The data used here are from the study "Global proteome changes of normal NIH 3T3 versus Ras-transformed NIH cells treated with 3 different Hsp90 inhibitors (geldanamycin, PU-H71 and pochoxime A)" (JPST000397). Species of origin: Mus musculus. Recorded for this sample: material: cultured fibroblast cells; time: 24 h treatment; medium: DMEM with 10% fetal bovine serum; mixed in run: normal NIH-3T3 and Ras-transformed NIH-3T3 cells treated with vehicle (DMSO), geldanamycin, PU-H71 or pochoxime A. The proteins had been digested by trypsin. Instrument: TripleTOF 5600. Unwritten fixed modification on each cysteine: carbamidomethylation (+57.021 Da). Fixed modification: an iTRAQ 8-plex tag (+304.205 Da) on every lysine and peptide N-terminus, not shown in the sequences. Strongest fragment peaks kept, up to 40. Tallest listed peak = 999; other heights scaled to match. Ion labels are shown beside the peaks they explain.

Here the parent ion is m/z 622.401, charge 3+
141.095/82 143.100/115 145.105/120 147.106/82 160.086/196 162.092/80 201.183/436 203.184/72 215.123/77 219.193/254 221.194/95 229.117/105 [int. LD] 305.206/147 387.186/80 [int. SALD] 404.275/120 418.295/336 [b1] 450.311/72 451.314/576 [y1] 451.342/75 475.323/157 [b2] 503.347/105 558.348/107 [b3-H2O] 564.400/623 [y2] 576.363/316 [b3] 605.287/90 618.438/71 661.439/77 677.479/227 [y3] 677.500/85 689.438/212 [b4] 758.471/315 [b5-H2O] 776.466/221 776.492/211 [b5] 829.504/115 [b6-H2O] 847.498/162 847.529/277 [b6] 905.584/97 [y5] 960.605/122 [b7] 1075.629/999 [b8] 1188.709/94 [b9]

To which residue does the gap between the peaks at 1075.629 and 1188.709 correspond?
The difference is 113.080, which corresponds to leucine or isoleucine (L/I), residue mass 113.084.

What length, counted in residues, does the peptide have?
12 residues long.

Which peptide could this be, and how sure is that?
LGTLSALDILIK (confidence 99%)